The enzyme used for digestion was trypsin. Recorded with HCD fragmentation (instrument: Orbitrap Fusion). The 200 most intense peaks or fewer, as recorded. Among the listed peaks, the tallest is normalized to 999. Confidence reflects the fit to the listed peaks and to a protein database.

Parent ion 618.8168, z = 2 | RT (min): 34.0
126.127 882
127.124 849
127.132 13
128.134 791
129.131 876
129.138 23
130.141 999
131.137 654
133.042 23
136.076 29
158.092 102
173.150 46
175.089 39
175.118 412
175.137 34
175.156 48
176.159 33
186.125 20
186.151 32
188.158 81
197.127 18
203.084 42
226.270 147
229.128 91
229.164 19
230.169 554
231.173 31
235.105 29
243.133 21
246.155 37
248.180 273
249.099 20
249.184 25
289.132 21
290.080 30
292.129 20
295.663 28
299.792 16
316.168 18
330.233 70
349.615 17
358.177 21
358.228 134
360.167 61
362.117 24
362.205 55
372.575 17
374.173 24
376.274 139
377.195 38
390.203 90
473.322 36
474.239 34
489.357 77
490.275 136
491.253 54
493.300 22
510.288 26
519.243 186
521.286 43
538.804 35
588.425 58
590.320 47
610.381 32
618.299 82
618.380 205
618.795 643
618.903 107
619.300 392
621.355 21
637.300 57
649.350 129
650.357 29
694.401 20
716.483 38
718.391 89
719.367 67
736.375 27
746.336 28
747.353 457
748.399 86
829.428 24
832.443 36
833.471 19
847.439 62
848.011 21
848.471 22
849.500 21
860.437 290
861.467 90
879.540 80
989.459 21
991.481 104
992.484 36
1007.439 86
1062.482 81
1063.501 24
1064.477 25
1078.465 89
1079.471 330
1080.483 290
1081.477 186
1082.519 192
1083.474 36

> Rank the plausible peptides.
* [TMT6plex]-C[Carbamidomethyl]EVELMAR (prob. 99%)

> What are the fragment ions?
y1 (175.118) | y2 (246.155) | y3 (377.195) | y4 (490.275) | y6 (718.391) | y7 (847.439) | b1 (390.203) | b2 (519.243) | b4 (747.353) | b5 (860.437) | b6 (991.481) | y1-NH3 (158.092) | y2-NH3 (229.128) | y3-NH3 (360.167) | y7-H2O (829.428) | a1 (362.205) | a2 (491.253) | a3 (590.320) | a5 (832.443) | int. LMA (316.168) | int. ELM (374.173) | Imm-C(cam) (133.042) | tag ion (230.169) | reporter ion (126.127) | reporter ion (127.124) | reporter ion (127.132) | reporter ion (128.134) | reporter ion (129.131) | reporter ion (129.138) | reporter ion (130.141) | reporter ion (131.137) | tag ion isotope (231.173) | b6 isotope (992.484)

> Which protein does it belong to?
Kinase D-interacting substrate of 220 kDa (KIDINS220, Q9ULH0), residues 747 to 754.

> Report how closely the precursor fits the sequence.
The error is -1.2 ppm, given a calculated m/z of 618.8175.